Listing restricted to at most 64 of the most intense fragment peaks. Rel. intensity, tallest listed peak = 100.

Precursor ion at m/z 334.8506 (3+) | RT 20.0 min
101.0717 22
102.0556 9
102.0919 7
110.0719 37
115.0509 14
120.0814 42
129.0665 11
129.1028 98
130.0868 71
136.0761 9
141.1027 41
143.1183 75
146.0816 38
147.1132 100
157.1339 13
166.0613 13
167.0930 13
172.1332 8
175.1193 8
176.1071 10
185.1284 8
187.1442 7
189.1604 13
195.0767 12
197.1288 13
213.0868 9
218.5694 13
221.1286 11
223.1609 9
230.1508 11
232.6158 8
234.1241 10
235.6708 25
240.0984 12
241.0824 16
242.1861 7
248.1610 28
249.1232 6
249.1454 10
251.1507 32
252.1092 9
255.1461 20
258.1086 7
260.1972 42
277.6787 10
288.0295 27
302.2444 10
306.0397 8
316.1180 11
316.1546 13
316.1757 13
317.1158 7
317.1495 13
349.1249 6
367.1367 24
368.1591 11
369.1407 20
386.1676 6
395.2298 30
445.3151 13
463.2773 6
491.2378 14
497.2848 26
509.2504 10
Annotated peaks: 147.1132 y1 +K; 248.1610 y2 +T; 395.2298 y3 +F; 251.1507 b2 +IH; 509.2504 b5 +NGS; 129.1028 y1-H2O; 130.0868 y1-NH3; 230.1508 y2-H2O; 491.2378 b5-H2O; 110.0719 imm(H); 120.0814 imm(F)
ID: IHNGSVFTK
Match probability: 99%
Not ruled out: n/a
Formula: C45H71N13O13
Calculated mass: 1001.5294 Da
Precursor error: +0.5 ppm
Explained intensity: 38%
Cleavages seen: 5 of 8
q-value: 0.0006
Protein match: Lys-63-specific deubiquitinase BRCC36 (BRCC3, P46736)
Location: 262-270
Species: Homo sapiens

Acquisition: In terms of species, the sample is from Homo sapiens. Experimental condition: strain: U2OS; material: cells; treatment: MG132 (proteasome inhibitor); dose: 10 µM; time: 4 h; medium: DMEM with 10% fetal bovine serum; extract: diGly (K-ε-GG) antibody enrichment; fraction: pool P1. Peptides were generated by digestion with trypsin. Peptides were fragmented with HCD and the spectra were recorded on Q Exactive.